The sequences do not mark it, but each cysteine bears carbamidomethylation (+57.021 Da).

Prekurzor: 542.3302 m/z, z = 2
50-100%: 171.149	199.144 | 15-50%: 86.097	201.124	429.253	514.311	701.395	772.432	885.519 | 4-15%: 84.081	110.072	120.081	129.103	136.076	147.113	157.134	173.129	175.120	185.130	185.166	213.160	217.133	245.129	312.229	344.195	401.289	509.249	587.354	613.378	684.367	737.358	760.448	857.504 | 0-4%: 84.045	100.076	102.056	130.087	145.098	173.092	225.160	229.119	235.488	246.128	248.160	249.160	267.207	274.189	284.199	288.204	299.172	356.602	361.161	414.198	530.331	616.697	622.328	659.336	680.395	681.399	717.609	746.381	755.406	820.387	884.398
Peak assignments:
mz,ion
175.120,y1
288.204,y2
401.289,y3
530.331,y4
587.354,y5
701.395,y6
772.432,y7
885.519,y8
199.144,b2
312.229,b3
684.367,y6-NH3
755.406,y7-NH3
171.149,a2
157.134,internal LA-CO
185.130,internal LA
185.166,internal VL-CO
213.160,internal VL
284.199,internal VLA
299.172,internal LAN
414.198,internal NGEI
84.045,immonium E-H2O
86.097,immonium L/I
102.056,immonium E
Candidates:
#1 VVLANGEIIR, probability 99%
Modified residues: none; Molecular formula: C48H86N14O14; Error: +1.0 ppm; Intensity explained: 65%; Bonds covered: 8 of 9; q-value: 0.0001

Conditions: Conditions of this sample: organism: Helicobacter pylori. Digest: trypsin.